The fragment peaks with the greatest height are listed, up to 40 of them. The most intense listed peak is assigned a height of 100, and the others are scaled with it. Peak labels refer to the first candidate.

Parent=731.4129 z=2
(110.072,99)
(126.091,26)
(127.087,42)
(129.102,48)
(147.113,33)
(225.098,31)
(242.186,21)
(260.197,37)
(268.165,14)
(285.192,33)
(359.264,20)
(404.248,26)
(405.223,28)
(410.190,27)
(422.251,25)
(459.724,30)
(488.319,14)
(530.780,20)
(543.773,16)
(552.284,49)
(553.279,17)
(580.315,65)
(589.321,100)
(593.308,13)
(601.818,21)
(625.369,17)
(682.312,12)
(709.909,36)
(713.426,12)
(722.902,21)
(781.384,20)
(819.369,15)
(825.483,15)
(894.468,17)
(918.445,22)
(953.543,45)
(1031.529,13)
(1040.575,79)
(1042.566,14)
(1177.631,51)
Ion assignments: y1 +K at 147.113 | y2 +I at 260.197 | y3 +V at 359.264 | y5 +HE at 625.369 | y7 +SL at 825.483 | y9 +GA at 953.543 | y10 +S at 1040.575 | y11 +H at 1177.631 | y11^2+ at 589.321 | b2 +LK(carb) at 285.192 | b3 +H at 422.251 | b10^2+ at 552.284 | b11^2+ +V at 601.818 | y1-H2O at 129.102 | y2-H2O at 242.186 | y11-H2O^2+ at 580.315 | b2-NH3 at 268.165 | b3-NH3 at 405.223 | b10-NH3^2+ at 543.773 | b11-NH3^2+ at 593.308 | parent-NH3^2+ at 722.902 | internal-HS at 225.098 | imm. H at 110.072
Putative IDs: {"LK(carb)HSGASLHEVIK": "highly likely, 85%", "other": "less likely, 15%"}
Formula: C64H108N20O19
Monoisotopic mass: 1460.8100 Da
Explained intensity: 71%
Bond coverage: 8 of 12
Neutral mass: 1460.811 Da
Residues whose order the peaks leave open: L1-K2, G5-A6, S7-L8, H9-E10

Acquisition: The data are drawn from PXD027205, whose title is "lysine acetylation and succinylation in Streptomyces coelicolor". Biological source: Streptomyces coelicolor. Experimental condition: strain: M145; material: mycelium cells; medium: TSB with 50 mM glucose; time: log phase, 2 days. Cleaved with trypsin. Acquisition details: instrument Q Exactive HF-X, fragmentation HCD.